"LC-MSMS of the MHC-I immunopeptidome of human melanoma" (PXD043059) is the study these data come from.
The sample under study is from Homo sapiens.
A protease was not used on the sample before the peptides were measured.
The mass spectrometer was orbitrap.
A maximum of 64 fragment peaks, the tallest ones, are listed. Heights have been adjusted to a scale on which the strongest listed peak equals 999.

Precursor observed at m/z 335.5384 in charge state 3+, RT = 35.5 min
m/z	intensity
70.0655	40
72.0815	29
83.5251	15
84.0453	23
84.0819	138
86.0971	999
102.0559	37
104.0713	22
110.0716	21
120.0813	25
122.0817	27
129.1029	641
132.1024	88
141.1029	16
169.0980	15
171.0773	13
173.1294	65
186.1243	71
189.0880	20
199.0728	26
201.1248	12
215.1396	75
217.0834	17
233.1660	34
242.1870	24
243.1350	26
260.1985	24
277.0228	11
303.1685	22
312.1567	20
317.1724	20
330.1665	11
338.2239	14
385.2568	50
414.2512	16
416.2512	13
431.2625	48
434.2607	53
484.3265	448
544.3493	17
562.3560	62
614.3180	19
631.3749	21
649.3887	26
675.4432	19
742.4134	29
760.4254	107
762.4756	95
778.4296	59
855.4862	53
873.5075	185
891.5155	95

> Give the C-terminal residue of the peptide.
L/I, that is, leucine or isoleucine.

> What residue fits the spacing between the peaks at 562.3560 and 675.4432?
A difference of 113.0872 is observed; it matches leucine or isoleucine (L/I), residue mass 113.0841.

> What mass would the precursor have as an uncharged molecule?
It comes to 1003.593 Da, via (m/z − 1.00728) × 3.

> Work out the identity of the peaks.
132.1024  y1
260.1985  y2
434.2607  y4
562.3560  y5
675.4432  y6
338.2239  y6^2
762.4756  y7
891.5155  y8
243.1350  b2
330.1665  b3
873.5075  b8
242.1870  y2-18
416.2512  y4-18
544.3493  y5-18
312.1567  b3-18
855.4862  b8-18
215.1396  a2
173.1294  SL-28 internal
189.0880  ES-28 internal
199.0728  ES-18 internal
201.1248  SL internal
217.0834  ES internal
303.1685  KSS internal
431.2625  KSSK internal
84.0453  immonium E-18
84.0819  immonium K-17
86.0971  immonium L/I
102.0559  immonium E

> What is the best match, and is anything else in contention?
{"IESLKSSKI": 0.99}

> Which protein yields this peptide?
Golgin subfamily B member 1 (GOLGB1, Q14789), residues 1590 to 1598.

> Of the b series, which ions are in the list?
b2, b3 and b8.